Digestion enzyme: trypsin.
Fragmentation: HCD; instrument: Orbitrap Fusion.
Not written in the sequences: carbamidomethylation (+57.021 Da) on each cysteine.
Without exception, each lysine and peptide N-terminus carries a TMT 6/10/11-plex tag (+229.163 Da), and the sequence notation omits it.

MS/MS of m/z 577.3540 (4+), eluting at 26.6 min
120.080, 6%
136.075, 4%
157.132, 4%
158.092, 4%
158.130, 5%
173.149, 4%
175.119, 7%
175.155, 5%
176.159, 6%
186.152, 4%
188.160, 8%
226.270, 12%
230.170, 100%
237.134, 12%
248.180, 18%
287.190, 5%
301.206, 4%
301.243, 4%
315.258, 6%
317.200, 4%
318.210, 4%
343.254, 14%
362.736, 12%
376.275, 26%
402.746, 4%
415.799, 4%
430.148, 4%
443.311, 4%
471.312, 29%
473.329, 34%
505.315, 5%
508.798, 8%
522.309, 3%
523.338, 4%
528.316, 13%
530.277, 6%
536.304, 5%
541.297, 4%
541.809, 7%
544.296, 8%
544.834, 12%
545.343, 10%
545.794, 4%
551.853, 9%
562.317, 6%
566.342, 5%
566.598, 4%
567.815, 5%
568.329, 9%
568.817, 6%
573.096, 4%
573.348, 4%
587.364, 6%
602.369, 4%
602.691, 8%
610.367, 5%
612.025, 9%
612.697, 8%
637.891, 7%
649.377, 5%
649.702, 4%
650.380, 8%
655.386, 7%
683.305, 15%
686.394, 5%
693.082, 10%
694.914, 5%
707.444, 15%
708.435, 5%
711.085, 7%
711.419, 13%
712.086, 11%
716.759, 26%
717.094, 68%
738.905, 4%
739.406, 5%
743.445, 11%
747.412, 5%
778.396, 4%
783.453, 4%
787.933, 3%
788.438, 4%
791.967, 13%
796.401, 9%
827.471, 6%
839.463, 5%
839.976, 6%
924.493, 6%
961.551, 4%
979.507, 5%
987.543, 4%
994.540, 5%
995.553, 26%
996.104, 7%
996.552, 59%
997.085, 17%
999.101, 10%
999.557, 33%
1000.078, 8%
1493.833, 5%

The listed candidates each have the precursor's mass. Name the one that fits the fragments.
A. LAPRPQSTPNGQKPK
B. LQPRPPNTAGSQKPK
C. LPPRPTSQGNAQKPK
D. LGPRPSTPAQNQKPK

B; LQPRPPNTAGSQKPK. Matching b and y ions: 7 for A, 18 for B, 8 for C and 7 for D.

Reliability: confident, 99%
Ion assignments: y1 at 376.275; y2 at 473.329; y3 2+ at 415.799; y5 2+ at 523.338; y6 2+ at 551.853; y7 2+ at 587.364; y8 2+ at 637.891; y9 2+ at 694.914; y10 2+ at 743.445; y11 2+ at 791.967; y11 3+ at 528.316; y13 3+ at 612.697; y14 3+ at 655.386; b1 at 343.254; b2 at 471.312; b4 2+ at 362.736; b12 2+ at 738.905; b13 3+ at 612.025; y9-NH3 2+ at 686.394; y11-NH3 2+ at 783.453; b4-NH3 at 707.444; b5-NH3 2+ at 402.746; a1 at 315.258; a2 at 443.311; parent-NH3 4+ at 573.096; intact tag at 230.170; parent-NH3 4+ iso1 at 573.348; b12 2+ iso1 at 739.406